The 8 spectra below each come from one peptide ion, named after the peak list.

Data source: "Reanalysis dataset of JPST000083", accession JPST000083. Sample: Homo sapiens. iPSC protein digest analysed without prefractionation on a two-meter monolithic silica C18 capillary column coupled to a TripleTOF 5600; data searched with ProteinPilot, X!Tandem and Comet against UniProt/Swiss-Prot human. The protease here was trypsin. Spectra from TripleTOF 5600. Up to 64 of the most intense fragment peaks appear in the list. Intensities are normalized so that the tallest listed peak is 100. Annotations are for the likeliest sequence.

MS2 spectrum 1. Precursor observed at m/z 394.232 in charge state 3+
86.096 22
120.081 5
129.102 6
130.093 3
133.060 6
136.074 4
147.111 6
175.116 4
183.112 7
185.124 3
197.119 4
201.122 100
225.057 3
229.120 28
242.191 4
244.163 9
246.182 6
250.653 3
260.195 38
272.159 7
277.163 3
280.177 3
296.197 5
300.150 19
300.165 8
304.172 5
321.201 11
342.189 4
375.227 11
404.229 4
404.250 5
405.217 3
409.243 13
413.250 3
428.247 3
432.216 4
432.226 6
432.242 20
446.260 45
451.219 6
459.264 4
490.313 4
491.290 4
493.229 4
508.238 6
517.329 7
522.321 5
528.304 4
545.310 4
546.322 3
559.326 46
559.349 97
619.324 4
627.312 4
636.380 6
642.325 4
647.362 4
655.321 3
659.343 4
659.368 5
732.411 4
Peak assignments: {"86.096": "imm. L/I", "432.242": "b3", "409.243": "y3", "375.227": "y6++", "147.111": "y1", "129.102": "y1-H2O", "246.182": "y2", "636.380": "y5", "304.172": "b2", "522.321": "y4", "120.081": "imm. F", "659.368": "b5", "642.325": "b5-NH3", "732.411": "y6-NH3", "545.310": "b4", "136.074": "imm. Y"}
First choice: RFQINIYVK
Match probability: 99%
Chemical formula: C56H89N15O13
Bond coverage: 7 of 8
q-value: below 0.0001
Protein: Lysosome membrane protein 2 (SCARB2, Q14108)
Precursor neutral mass: 1179.674 Da

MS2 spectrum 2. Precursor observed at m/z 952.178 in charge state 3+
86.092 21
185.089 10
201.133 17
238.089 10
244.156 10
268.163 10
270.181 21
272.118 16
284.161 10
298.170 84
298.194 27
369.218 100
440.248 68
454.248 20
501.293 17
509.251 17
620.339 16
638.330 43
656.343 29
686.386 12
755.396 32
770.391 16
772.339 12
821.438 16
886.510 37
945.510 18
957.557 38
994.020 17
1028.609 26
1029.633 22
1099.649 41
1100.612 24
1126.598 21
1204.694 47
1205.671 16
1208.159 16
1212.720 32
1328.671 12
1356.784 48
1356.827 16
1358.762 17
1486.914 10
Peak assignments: {"369.218": "b4", "440.248": "b5", "1356.784": "y14", "638.330": "b7-H2O", "1099.649": "y11", "957.557": "y9", "886.510": "y8", "755.396": "b8", "1212.720": "y12", "656.343": "b7", "1028.609": "y10", "270.181": "a3", "994.020": "y20++", "185.089": "b2"}
First choice: (ac)-AAIAASEVLVDSAEEGSLAAAAELAAQKR
Match probability: 90%
Chemical formula: C121H204N34O45
Bond coverage: 12 of 28
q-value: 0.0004
Protein: Pre-mRNA-splicing factor SYF2 (SYF2, O95926)
Precursor neutral mass: 2853.512 Da

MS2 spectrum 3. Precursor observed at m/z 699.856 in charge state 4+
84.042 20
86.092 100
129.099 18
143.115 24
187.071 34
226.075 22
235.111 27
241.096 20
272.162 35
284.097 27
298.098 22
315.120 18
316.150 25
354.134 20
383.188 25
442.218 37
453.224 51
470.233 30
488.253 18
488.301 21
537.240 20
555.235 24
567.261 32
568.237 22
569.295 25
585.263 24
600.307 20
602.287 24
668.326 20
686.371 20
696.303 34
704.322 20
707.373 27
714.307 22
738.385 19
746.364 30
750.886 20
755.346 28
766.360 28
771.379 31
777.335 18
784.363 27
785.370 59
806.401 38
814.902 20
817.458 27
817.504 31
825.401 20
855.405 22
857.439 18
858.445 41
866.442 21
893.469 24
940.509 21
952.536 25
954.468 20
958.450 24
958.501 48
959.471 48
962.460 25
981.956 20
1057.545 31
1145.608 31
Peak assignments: {"806.401": "y16-NH3++", "272.162": "internal-VAT", "696.303": "b6-NH3", "567.261": "b5-H2O", "1057.545": "y10", "470.233": "b4", "766.360": "b7-H2O", "784.363": "b7", "585.263": "b5", "568.237": "b5-NH3", "814.902": "y16++", "354.134": "b3-NH3", "750.886": "y15++", "954.468": "b9", "857.439": "y8"}
First choice: QQNVDQAVATLQGEGLSVTGTVC(cam)HVGK
Match probability: 90%
Chemical formula: C116H194N36O42S
Bond coverage: 8 of 26
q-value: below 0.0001
Precursor neutral mass: 2795.395 Da

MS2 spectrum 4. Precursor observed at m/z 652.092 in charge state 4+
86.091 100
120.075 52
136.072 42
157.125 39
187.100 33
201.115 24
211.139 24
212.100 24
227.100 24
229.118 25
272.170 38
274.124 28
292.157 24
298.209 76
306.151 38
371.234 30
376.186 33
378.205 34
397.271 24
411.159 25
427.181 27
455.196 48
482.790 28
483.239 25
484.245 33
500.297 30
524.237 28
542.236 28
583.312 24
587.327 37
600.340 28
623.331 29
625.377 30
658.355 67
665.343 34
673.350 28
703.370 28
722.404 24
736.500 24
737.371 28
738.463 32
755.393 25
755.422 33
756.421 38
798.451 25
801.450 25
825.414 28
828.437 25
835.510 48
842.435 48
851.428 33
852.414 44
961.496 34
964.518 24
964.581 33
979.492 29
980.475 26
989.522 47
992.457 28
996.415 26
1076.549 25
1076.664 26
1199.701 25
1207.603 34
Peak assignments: {"298.209": "b3", "658.355": "y6", "842.435": "y8", "989.522": "y9", "272.170": "y2", "378.205": "y7++", "371.234": "y3", "825.414": "y8-NH3", "755.393": "y7"}
First choice: AILLPDLSEPNNEPLFSPASEVPR
Match probability: 90%
Chemical formula: C117H185N29O38
Bond coverage: 7 of 23
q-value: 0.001
Protein: Protein ELYS (AHCTF1, Q8WYP5)
Precursor neutral mass: 2604.339 Da

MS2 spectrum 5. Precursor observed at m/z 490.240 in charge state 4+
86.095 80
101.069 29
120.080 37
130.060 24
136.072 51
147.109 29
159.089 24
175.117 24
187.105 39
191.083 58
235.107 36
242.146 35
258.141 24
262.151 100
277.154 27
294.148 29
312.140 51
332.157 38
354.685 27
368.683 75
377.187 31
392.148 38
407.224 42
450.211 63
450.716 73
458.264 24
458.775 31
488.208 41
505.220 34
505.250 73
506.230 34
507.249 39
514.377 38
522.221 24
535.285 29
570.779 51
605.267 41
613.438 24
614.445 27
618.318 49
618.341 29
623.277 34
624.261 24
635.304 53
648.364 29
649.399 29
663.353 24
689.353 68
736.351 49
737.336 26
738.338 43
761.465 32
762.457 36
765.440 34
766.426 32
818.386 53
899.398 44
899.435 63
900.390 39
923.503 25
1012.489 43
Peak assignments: {"262.151": "y2", "86.095": "imm. L/I", "368.683": "b7++", "689.353": "y6", "450.211": "b8++", "818.386": "y7", "635.304": "b11++", "312.140": "b6++", "570.779": "b10++", "618.318": "y5", "736.351": "b7", "899.398": "b8", "1012.489": "b9", "488.208": "y4-NH3", "605.267": "b6-H2O", "120.080": "imm. F", "623.277": "b6", "175.117": "y1"}
First choice: HGGHSFIYLQEALQDSR
Match probability: 99%
Chemical formula: C86H128N26O27
Bond coverage: 9 of 16
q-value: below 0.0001
Protein: E3 ubiquitin-protein ligase TRIM71 (TRIM71, Q2Q1W2)
Precursor neutral mass: 1956.931 Da

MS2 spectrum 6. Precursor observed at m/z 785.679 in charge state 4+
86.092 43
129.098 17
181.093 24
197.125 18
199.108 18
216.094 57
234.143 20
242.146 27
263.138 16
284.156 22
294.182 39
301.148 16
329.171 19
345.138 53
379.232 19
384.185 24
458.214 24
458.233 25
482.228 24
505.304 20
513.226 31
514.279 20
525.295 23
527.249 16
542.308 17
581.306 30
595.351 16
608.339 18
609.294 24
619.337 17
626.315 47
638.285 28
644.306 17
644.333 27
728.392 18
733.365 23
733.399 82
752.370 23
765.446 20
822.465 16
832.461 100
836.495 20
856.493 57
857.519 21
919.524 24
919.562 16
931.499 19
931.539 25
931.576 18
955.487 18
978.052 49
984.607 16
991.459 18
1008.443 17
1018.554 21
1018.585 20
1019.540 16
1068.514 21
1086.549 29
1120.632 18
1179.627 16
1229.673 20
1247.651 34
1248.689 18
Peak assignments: {"832.461": "y8", "733.399": "y7", "216.094": "b2", "345.138": "b3", "978.052": "y20++", "626.315": "b6-H2O", "1247.651": "y13", "1086.549": "b11", "644.333": "b6", "931.539": "y9", "458.233": "b4", "1018.554": "y10", "1068.514": "b11-H2O", "505.304": "y5", "234.143": "y2", "1018.585": "y21-H2O++", "1229.673": "y13-H2O", "1248.689": "y26++", "955.487": "b9-NH3", "619.337": "y6", "822.465": "y17++", "527.249": "b5-H2O", "595.351": "internal-PTLPVS"}
First choice: TNEISVIQSGGVPTLPVSLGATSVVNNATVSK
Match probability: 90%
Chemical formula: C135H231N37O48
Bond coverage: 15 of 31
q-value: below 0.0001
Protein: Sal-like protein 4 (SALL4, Q9UJQ4)
Precursor neutral mass: 3138.687 Da

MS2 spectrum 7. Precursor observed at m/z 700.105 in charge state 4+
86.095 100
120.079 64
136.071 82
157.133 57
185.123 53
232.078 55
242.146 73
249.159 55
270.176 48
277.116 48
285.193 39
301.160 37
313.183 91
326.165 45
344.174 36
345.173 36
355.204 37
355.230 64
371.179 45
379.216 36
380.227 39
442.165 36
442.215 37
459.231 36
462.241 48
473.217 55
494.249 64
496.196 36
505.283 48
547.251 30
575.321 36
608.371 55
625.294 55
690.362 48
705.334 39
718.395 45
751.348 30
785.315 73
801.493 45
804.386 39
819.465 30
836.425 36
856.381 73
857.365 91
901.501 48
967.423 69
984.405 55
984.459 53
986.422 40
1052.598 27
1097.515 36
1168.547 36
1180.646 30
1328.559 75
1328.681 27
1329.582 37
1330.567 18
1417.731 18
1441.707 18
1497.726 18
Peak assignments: {"86.095": "imm. L/I", "313.183": "b4", "1328.559": "y11", "785.315": "y6", "242.146": "b3", "120.079": "imm. F", "157.133": "a2", "473.217": "internal-C(cam)ALQ", "984.405": "y8", "371.179": "internal-PIC(cam)", "801.493": "b8", "285.193": "a4", "442.215": "internal-PIC(cam)A", "379.216": "y3"}
First choice: ALGAIVYITEIDPIC(cam)ALQAC(cam)MDGFR
Match probability: 90%
Chemical formula: C123H197N31O37S3
Bond coverage: 7 of 24
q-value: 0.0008
Protein: S-adenosylhomocysteine hydrolase-like protein 1 (AHCYL1, O43865)
Precursor neutral mass: 2796.391 Da

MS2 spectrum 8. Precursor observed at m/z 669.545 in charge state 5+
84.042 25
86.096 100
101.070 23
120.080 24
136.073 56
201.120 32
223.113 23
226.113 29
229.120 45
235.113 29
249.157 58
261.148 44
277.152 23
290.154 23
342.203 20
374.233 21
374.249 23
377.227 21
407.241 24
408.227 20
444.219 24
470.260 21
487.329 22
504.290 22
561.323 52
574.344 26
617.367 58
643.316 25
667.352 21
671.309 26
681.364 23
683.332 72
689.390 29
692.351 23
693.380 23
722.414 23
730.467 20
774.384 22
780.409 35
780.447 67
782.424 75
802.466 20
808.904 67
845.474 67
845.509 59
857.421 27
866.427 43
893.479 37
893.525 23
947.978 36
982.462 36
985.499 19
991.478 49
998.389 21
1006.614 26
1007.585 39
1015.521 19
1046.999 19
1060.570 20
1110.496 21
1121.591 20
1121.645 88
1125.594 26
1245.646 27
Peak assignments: {"86.096": "imm. L/I", "1121.645": "b10", "780.447": "b7", "808.904": "y15++", "249.157": "a2", "561.323": "b10++", "991.478": "y18++", "229.120": "internal-LD", "866.427": "y16++", "982.462": "y18-H2O++", "780.409": "y14++", "689.390": "y6", "857.421": "y16-H2O++", "1245.646": "y11", "574.344": "y5", "1006.614": "b9", "407.241": "internal-HGLV", "893.525": "b8", "277.152": "b2", "681.364": "b6", "487.329": "y4", "374.233": "y3", "470.260": "internal-LDLQ", "802.466": "y7", "1060.570": "y9", "342.203": "internal-LLD", "1046.999": "y19-NH3++"}
First choice: IYPHGLVLLDLQSYDGDAQGKEEIDSILNK
Match probability: 99%
Chemical formula: C149H235N37O50
Bond coverage: 17 of 29
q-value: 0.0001
Protein: Spermine synthase (SMS, P52788)
Precursor neutral mass: 3342.689 Da